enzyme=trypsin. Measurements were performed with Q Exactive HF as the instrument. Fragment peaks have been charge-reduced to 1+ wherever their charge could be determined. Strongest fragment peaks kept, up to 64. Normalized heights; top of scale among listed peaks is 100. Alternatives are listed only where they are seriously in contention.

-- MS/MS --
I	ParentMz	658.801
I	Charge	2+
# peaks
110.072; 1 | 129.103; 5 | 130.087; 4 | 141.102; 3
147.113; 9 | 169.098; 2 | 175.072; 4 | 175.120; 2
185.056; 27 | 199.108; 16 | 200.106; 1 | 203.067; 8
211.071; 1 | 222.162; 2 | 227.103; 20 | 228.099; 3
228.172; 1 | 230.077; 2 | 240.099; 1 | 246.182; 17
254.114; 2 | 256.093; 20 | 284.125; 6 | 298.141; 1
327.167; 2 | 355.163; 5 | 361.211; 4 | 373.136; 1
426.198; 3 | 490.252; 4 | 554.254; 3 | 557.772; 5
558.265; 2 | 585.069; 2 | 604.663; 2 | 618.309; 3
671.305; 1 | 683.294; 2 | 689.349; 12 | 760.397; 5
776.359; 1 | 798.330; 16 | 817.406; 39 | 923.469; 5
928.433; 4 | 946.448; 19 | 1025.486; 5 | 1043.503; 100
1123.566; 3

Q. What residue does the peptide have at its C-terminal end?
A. Lysine, symbol K.

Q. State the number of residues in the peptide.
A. Residues: 13.

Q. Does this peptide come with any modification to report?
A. No, none.

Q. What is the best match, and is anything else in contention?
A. DSAPEGAAQEDVK - 0.99

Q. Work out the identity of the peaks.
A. y1-18 at 129.103, y1-17 at 130.087, AP-28 internal at 141.102, y1 at 147.113, AP internal at 169.098, a2 at 175.072, b2-18 at 185.056, PE-28 internal at 199.108, b2 at 203.067, PE internal at 227.103, y2-18 at 228.172, y2 at 246.182, b3-18 at 256.093, PEG internal at 284.125, APE internal at 298.141, APEG internal at 355.163, y3 at 361.211, QED internal at 373.136, PEGAA internal at 426.198, y4 at 490.252, PEGAAQ internal at 554.254, y11^2 at 557.772, y5 at 618.309, y6 at 689.349, y8 at 817.406, y9-18 at 928.433, y9 at 946.448, y10-18 at 1025.486, y10 at 1043.503

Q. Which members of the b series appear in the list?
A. b2.

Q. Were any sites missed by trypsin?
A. It has none.